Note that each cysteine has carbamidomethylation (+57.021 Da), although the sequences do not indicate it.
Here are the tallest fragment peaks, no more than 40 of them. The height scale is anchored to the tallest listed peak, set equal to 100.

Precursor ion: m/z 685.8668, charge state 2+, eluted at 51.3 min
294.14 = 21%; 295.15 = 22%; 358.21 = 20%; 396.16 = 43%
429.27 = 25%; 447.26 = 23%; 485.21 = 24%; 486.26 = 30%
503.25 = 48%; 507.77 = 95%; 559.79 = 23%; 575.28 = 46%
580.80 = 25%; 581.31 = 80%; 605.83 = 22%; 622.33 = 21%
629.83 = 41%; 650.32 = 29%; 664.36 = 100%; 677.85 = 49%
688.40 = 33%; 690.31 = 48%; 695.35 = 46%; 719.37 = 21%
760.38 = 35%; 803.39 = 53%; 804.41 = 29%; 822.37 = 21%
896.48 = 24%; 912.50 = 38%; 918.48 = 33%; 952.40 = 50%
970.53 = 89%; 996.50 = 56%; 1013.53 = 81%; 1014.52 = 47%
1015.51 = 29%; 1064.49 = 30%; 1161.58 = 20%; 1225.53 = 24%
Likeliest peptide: LPFPIIDDK[Carbamyl]NR
Confidence in the match: 0.90
Elemental formula: C62H99N17O18 | Calculated monoisotopic mass: 1369.7354 Da | Precursor error: -11.9 ppm | Bond coverage: 5 of 10 | Neutral mass: 1369.719 Da | Order not shown by the fragments: L1-P2, P4-I5, D8-R11
Explained peaks: 575.28 y4 | 690.31 y5 +D | 803.39 y6 +I | 1013.53 y8 +PI | 580.80 y9++ +F | 358.21 b3 +LPF | 996.50 y8-NH3

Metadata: Sample conditions: organism: Macaca fascicularis; material: sperm. Protease: trypsin. The mass spectrometer was timsTOF Pro.